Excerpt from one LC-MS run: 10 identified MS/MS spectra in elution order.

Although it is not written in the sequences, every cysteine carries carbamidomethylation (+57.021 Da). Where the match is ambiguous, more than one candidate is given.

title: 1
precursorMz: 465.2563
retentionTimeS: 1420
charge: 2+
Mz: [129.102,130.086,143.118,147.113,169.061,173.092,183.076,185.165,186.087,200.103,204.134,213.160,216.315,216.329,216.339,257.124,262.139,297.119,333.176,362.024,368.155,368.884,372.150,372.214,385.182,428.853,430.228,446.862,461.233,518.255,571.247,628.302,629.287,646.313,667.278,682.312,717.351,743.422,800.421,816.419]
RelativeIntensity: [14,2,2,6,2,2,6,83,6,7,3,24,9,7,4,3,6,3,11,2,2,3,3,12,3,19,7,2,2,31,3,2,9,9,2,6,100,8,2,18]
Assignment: IVAQGQADK
Confidence in the match: secure
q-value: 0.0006
Assigned peaks: [(147.113, "y1"), (262.139, "y2"), (333.176, "y3"), (461.233, "y4"), (518.255, "y5"), (646.313, "y6"), (717.351, "y7"), (816.419, "y8"), (213.160, "b2"), (129.102, "y1-H2O"), (130.086, "y1-NH3"), (628.302, "y6-H2O"), (629.287, "y6-NH3"), (185.165, "a2"), (186.087, "internal QG"), (200.103, "internal AQ"), (257.124, "internal AQG"), (372.150, "internal GQAD"), (385.182, "internal AQGQ")]

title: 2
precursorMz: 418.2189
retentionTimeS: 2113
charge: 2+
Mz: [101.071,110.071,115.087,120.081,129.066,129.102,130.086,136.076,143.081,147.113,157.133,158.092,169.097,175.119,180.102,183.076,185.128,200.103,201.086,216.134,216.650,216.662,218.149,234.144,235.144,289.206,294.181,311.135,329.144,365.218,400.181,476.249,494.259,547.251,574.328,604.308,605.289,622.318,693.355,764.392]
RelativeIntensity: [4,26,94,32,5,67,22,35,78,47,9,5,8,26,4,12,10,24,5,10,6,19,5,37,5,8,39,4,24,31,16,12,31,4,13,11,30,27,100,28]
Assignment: AAAQEAFK
Confidence in the match: secure
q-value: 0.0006
Assigned peaks: [(147.113, "y1"), (294.181, "y2"), (365.218, "y3"), (494.259, "y4"), (622.318, "y5"), (693.355, "y6"), (764.392, "y7"), (143.081, "b2"), (129.102, "y1-H2O"), (130.086, "y1-NH3"), (476.249, "y4-H2O"), (604.308, "y5-H2O"), (605.289, "y5-NH3"), (115.087, "a2"), (183.076, "internal EA-H2O"), (200.103, "internal AQ"), (201.086, "internal EA"), (311.135, "internal AQE-H2O"), (329.144, "internal AQE"), (400.181, "internal AAQE"), (101.071, "immonium Q"), (120.081, "immonium F")]

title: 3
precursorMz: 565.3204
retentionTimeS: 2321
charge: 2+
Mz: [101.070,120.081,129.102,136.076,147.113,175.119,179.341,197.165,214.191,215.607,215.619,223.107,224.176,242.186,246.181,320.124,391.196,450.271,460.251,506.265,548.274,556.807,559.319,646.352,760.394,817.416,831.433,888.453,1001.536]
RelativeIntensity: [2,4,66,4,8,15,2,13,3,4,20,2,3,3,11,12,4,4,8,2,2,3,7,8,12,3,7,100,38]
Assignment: KIGANSVGVER
Confidence in the match: secure
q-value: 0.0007
Assigned peaks: [(175.119, "y1"), (460.251, "y4"), (559.319, "y5"), (646.352, "y6"), (760.394, "y7"), (831.433, "y8"), (888.453, "y9"), (1001.536, "y10"), (242.186, "b2"), (224.176, "b2-H2O"), (214.191, "a2"), (556.807, "prec-NH3²⁺")]

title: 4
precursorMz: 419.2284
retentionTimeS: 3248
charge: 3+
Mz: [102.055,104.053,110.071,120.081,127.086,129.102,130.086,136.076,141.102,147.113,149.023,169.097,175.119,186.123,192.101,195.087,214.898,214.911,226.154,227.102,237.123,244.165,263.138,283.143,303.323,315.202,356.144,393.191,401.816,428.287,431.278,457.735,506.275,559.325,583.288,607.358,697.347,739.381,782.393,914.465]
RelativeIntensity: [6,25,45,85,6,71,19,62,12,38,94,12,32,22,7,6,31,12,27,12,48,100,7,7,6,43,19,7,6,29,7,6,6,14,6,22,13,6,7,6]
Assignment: NVKPEEMIAPK
Confidence in the match: secure
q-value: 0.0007
Assigned peaks: [(147.113, "y1"), (244.165, "y2"), (315.202, "y3"), (428.287, "y4"), (559.325, "y5"), (914.465, "y8"), (457.735, "y8²⁺"), (697.347, "b6"), (129.102, "y1-H2O"), (130.086, "y1-NH3"), (226.154, "y2-H2O"), (186.123, "a2"), (356.144, "internal PEE"), (102.055, "immonium E"), (104.053, "immonium M")]

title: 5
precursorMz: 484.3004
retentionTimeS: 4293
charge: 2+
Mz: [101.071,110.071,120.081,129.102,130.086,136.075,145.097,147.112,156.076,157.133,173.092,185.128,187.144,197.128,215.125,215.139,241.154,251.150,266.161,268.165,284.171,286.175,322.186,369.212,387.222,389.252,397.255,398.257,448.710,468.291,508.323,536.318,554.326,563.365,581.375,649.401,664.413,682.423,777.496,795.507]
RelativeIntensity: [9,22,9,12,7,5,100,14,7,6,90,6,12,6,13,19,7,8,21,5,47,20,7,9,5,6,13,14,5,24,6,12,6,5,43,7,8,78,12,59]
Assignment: TALTLALHK
Confidence in the match: secure
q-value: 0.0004
Assigned peaks: [(147.112, "y1"), (284.171, "y2"), (397.255, "y3"), (468.291, "y4"), (581.375, "y5"), (682.423, "y6"), (795.507, "y7"), (398.257, "y7²⁺"), (173.092, "b2"), (286.175, "b3"), (387.222, "b4"), (129.102, "y1-H2O"), (130.086, "y1-NH3"), (266.161, "y2-H2O"), (664.413, "y6-H2O"), (777.496, "y7-H2O"), (389.252, "y7-H2O²⁺"), (268.165, "b3-H2O"), (369.212, "b4-H2O"), (145.097, "a2"), (157.133, "internal AL-CO"), (185.128, "internal AL"), (187.144, "internal LT-CO"), (197.128, "internal LT-H2O"), (215.139, "internal LT"), (251.150, "internal LH"), (322.186, "internal ALH"), (110.071, "immonium H")]

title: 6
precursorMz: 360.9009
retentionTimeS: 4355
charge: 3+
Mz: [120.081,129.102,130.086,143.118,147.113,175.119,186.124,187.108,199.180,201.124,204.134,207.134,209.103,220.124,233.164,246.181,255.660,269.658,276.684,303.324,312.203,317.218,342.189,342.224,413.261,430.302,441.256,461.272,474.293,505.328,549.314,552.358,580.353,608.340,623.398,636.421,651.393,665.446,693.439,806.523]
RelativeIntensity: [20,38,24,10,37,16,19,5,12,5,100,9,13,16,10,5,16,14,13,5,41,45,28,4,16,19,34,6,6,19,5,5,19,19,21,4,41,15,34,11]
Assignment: AGGRVPLIIGK
Confidence in the match: secure
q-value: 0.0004
Assigned peaks: [(147.113, "y1"), (204.134, "y2"), (317.218, "y3"), (430.302, "y4"), (505.328, "y10²⁺"), (342.189, "b4"), (441.256, "b5"), (269.658, "b6²⁺"), (651.393, "b7"), (129.102, "y1-H2O"), (130.086, "y1-NH3"), (186.124, "y2-H2O"), (187.108, "y2-NH3"), (413.261, "a5"), (623.398, "a7")]

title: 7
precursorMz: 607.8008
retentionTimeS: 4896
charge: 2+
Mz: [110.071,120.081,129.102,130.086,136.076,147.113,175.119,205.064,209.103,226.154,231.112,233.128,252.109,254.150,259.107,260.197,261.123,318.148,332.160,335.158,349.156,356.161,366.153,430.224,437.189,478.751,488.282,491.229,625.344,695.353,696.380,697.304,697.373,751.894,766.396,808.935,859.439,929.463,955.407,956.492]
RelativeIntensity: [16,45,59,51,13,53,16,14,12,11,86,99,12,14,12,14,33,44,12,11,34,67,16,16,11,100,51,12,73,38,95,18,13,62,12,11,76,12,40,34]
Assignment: (pyro)-QFPYAHNNLK
Confidence in the match: secure
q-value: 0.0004
Assigned peaks: [(147.113, "y1"), (260.197, "y2"), (488.282, "y4"), (625.344, "y5"), (696.380, "y6"), (859.439, "y7"), (430.224, "y7²⁺"), (956.492, "y8"), (478.751, "y8²⁺"), (259.107, "b2"), (356.161, "b3"), (955.407, "b8"), (129.102, "y1-H2O"), (130.086, "y1-NH3"), (231.112, "a2"), (209.103, "internal AH"), (233.128, "internal PY-CO"), (252.109, "internal HN"), (261.123, "internal PY"), (332.160, "internal PYA"), (366.153, "internal HNN"), (437.189, "internal AHNN"), (697.304, "internal PYAHNN"), (110.071, "immonium H"), (120.081, "immonium F"), (136.076, "immonium Y")]

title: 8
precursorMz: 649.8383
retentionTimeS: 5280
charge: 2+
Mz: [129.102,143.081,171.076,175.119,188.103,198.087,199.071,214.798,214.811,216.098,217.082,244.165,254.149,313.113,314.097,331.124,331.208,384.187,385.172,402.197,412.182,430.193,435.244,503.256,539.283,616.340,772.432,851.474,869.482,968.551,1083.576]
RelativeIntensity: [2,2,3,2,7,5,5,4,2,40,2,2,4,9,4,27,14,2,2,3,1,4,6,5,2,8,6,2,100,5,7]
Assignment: NTDVPGVIGDVGR
Confidence in the match: secure
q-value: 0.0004
Assigned peaks: [(175.119, "y1"), (331.208, "y3"), (503.256, "y5"), (616.340, "y6"), (772.432, "y8"), (869.482, "y9"), (435.244, "y9²⁺"), (968.551, "y10"), (1083.576, "y11"), (216.098, "b2"), (331.124, "b3"), (430.193, "b4"), (851.474, "y9-H2O"), (198.087, "b2-H2O"), (199.071, "b2-NH3"), (313.113, "b3-H2O"), (314.097, "b3-NH3"), (412.182, "b4-H2O"), (188.103, "a2"), (402.197, "a4"), (217.082, "internal TD"), (254.149, "internal VPG"), (539.283, "internal PGVIGD")]

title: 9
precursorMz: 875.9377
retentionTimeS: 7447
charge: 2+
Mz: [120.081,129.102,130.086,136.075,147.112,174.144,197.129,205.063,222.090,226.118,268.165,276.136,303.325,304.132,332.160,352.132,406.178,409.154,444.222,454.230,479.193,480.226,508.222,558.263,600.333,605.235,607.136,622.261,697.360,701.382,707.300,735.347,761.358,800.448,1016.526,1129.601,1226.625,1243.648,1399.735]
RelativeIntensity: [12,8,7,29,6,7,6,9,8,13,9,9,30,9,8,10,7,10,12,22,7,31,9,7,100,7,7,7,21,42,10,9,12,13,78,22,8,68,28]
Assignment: GFM(ox)GVNISDLTPNLEK
Confidence in the match: secure
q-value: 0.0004
Assigned peaks: [(147.112, "y1"), (600.333, "y5"), (701.382, "y6"), (1016.526, "y9"), (1129.601, "y10"), (1243.648, "y11"), (1399.735, "y13"), (352.132, "b3"), (409.154, "b4"), (508.222, "b5"), (622.261, "b6"), (735.347, "b7"), (129.102, "y1-H2O"), (130.086, "y1-NH3"), (1226.625, "y11-NH3"), (444.222, "b5-CH4SO"), (558.263, "b6-CH4SO"), (605.235, "b6-NH3"), (480.226, "a5"), (205.063, "internal M(ox)G"), (304.132, "internal M(ox)GV"), (454.230, "internal PNLE"), (120.081, "immonium F")]

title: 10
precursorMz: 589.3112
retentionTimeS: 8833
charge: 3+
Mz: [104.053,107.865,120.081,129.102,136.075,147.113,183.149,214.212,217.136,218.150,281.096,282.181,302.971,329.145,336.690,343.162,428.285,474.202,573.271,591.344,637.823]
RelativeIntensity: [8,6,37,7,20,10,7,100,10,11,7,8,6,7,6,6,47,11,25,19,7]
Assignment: MLDNVIDLNFYPLAK
Confidence in the match: probable
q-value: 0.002
Assigned peaks: [(147.113, "y1"), (218.150, "y2"), (428.285, "y4"), (591.344, "y5"), (474.202, "b4"), (573.271, "b5"), (129.102, "y1-H2O"), (217.136, "a2"), (282.181, "internal PLA"), (329.145, "internal DNV"), (343.162, "internal LDN"), (104.053, "immonium M"), (120.081, "immonium F"), (136.075, "immonium Y")]

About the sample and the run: Sample conditions: organism: microbial mat metagenome (Epsilon- and Gammaproteobacteria); material: filamentous microbial biofilm; setting: shallow-water marine gas vent, about 3 m depth; extract: total protein, Laemmli buffer and urea, in-gel trypsin digest; method: label-free nanoLC-MS/MS, C18, Q Exactive HF, data-dependent acquisition. The proteins underwent trypsin digestion.